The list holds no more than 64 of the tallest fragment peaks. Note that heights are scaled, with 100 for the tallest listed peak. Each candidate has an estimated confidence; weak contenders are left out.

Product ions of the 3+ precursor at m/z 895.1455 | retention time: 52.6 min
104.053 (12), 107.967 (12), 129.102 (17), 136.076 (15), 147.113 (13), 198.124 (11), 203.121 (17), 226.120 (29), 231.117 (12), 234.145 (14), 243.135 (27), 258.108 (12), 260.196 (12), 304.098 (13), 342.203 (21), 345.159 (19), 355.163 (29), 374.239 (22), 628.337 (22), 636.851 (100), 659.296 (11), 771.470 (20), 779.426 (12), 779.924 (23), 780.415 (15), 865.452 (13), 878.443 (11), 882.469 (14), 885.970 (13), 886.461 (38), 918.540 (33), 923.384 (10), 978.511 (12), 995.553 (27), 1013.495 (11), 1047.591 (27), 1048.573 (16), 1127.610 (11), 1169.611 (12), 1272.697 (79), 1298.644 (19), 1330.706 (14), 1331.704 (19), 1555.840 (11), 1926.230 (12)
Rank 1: ELVIANNQLMGDIPQEFGQLVNLK
Confidence: confident
Elemental formula: C119H195N31O37S
Monoisotopic mass: 2682.4051 Da
Precursor error: +3.6 ppm
Explained intensity: 61%
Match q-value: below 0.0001
Source protein: Disease resistance R13L4/SHOC-2-like LRR domain-containing protein (Celly_0752, F0RCA7)
Protein's organism: Cellulophaga lytica
Order not fixed by the main ion series: E1-L2, I4-Q8, M10-D12, P14-Q15, G18-V21
Ions assigned: 636.85 is y11++, 1272.70 is y11, 918.54 is y8, 226.12 is int. PQ, 355.16 is int. PQE, 1047.59 is y9, 243.14 is b2, 995.55 is b9, 374.24 is y3, 628.34 is y11-NH3++, 342.20 is b3, 771.47 is y7, 1298.64 is b12, 129.10 is y1-H2O, 882.47 is b8, 147.11 is y1, 304.10 is int. MGD, 258.11 is int. QE, 260.20 is y2, 104.05 is Imm-M, 198.12 is int. PQ-CO

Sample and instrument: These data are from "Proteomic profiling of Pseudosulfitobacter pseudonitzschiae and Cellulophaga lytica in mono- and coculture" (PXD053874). The study's record names Cellulophaga lytica and Pseudosulfitobacter pseudonitzschiae. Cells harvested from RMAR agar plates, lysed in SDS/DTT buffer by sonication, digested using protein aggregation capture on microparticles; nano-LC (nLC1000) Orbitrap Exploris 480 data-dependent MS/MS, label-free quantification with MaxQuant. The sample: material: cells from agar colonies; medium: RMAR agar (1.2% agar). Digestion enzyme: trypsin. MS instrument: Orbitrap Exploris 480 | fragmentation: HCD.